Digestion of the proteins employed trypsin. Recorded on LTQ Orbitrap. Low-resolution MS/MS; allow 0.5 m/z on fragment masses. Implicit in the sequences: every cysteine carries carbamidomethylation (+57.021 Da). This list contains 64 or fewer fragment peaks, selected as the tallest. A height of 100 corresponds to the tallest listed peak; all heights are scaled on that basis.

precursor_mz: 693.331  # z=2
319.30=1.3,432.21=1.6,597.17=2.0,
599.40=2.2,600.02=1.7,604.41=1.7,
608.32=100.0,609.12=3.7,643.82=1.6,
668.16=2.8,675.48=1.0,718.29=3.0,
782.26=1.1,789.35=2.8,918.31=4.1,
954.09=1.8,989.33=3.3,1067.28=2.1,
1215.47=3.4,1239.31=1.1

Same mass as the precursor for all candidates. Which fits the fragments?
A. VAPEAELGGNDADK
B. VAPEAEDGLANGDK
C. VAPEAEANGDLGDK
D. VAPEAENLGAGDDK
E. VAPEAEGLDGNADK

The answer is C. Count of matched b and y ions: 8 for A, 10 for B, 16 for C, 9 for D and 8 for E.

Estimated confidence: confident, 99%
Marked peaks:
y_4	432.21
b_6	597.17
y_12-H2O^2	599.40
y_12^2	608.32
b_7	668.16
y_7	718.29
b_8	782.26
y_8	789.35
y_9	918.31
y_10	989.33
b_11	1067.28
y_12	1215.47